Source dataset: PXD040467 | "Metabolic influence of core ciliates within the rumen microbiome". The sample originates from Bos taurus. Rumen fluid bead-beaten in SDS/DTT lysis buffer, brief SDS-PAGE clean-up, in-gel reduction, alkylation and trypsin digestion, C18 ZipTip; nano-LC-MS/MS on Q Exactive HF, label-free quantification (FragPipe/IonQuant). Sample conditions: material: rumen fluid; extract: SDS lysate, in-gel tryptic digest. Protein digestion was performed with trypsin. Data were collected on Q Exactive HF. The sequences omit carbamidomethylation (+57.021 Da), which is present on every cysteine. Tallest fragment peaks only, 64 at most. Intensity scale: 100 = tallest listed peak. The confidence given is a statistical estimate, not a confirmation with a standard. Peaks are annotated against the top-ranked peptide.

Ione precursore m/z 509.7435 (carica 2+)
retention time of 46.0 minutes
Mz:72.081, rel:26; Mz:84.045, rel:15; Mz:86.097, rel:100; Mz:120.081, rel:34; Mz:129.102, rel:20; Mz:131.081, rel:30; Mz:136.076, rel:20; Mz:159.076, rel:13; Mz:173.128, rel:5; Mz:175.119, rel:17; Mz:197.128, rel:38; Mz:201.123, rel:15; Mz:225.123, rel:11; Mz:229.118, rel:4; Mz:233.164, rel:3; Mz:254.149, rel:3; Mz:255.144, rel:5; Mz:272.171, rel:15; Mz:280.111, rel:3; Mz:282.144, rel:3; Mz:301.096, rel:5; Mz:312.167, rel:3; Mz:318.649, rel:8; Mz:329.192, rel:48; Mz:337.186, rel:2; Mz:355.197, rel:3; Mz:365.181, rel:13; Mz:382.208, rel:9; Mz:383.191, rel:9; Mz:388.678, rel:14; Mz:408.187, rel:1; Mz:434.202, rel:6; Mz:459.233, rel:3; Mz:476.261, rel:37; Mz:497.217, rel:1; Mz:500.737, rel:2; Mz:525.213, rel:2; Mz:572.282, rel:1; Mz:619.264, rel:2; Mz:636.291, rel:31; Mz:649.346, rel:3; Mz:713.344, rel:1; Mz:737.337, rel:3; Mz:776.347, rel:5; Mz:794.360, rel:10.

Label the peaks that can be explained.
84.045,a1
86.097,immonium L/I
120.081,immonium F
131.081,internal GT-CO
159.076,internal GT
175.119,y1
197.128,a2
225.123,b2
254.149,a3
255.144,y2-NH3
272.171,y2
282.144,b3
312.167,y3-NH3
318.649,y5²⁺
329.192,y3
355.197,a4
365.181,b4-H2O
383.191,b4
388.678,y7-H2O²⁺
459.233,y4-NH3
476.261,y4
500.737,precursor-H2O²⁺
525.213,b5-H2O
619.264,y5-NH3
636.291,y5
737.337,y6
776.347,y7-H2O
794.360,y7

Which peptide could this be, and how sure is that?
1. [Gln->pyro-Glu]-QIGTCFGPR (confidence 0.99)

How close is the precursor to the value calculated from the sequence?
+2.2 ppm, based on a calculated m/z of 509.7424.

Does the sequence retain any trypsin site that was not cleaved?
Zero missed sites.

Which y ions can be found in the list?
y1, y2, y3, y4, y5, y6 and y7.

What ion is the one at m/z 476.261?
m/z 476.261, ion y4, the last 4 residues (FGPR), charge 1+.